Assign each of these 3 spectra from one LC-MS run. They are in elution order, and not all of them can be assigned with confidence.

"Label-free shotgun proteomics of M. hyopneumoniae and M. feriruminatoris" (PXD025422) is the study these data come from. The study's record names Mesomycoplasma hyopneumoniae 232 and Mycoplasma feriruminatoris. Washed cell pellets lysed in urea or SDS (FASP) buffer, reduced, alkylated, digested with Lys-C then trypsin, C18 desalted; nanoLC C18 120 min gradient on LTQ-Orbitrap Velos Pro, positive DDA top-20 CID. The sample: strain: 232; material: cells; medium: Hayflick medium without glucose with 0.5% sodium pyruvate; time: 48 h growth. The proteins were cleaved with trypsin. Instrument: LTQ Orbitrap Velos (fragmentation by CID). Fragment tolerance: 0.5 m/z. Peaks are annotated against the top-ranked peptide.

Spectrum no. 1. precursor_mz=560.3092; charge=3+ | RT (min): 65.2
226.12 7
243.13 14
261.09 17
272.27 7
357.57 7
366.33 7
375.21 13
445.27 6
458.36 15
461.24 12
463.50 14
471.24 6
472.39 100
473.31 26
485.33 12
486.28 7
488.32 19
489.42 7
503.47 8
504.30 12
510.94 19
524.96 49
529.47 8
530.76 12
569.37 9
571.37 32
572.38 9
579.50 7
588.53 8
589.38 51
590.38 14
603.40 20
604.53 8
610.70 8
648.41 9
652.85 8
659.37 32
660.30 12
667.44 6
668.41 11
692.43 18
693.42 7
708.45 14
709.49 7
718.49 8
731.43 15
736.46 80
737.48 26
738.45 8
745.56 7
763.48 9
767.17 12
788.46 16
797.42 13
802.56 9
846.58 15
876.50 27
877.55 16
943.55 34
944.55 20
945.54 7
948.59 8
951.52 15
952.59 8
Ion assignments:
366.33 → y6^2+
375.21 → b3 or y3
471.24 → b4-17
472.39 → y8^2+
488.32 → b4
489.42 → b4 isotope
504.30 → y4
571.37 → b5-18
579.50 → b10-18^2+
588.53 → b10^2+
589.38 → b5
590.38 → b5 isotope
603.40 → y5
604.53 → y5 isotope
708.45 → a6
718.49 → b6-18
731.43 → y6
736.46 → b6
737.48 → b6 isotope
767.17 → b13^2+
846.58 → y7
943.55 → y8
944.55 → y8 isotope
948.59 → b8
Possible peptides:
* RAFITFPDKVEVEK	99%
Share of listed intensity explained: 51%; Protein's organism: Mesomycoplasma hyopneumoniae

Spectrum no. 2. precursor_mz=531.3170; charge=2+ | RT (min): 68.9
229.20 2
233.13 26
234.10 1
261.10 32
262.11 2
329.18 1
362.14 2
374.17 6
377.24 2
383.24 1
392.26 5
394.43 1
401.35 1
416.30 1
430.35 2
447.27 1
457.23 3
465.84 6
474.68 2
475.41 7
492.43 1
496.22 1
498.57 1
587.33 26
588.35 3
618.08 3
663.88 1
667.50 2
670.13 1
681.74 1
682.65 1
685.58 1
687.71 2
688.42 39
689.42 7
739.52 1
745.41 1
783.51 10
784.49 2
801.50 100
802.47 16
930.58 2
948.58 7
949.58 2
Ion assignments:
233.13 → a2
261.10 → b2
374.17 → b3
392.26 → y7-18^2+
457.23 → b4-18
465.84 → y8-18^2+
474.68 → y8^2+
475.41 → b4
587.33 → y5
588.35 → y5 isotope
688.42 → y6
689.42 → y6 isotope
783.51 → y7-18
801.50 → y7
802.47 → y7 isotope
930.58 → y8-18
948.58 → y8
949.58 → y8 isotope
Possible peptides:
* IFLTPITEK	90%
Share of listed intensity explained: 89%; Protein's organism: Mesomycoplasma hyopneumoniae

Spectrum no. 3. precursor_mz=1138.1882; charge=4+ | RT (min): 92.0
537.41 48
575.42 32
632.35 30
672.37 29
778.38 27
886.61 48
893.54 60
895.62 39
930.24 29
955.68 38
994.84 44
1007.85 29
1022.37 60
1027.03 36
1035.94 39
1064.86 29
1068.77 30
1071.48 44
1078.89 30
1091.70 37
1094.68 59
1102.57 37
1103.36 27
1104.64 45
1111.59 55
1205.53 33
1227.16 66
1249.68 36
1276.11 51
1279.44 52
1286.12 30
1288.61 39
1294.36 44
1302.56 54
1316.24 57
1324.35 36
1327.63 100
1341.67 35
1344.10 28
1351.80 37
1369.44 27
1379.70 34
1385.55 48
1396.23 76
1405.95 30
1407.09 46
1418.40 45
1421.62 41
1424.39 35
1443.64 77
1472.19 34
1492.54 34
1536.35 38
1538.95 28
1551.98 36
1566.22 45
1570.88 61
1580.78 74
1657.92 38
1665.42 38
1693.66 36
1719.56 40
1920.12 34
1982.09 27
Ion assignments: none made
Possible peptides: unassigned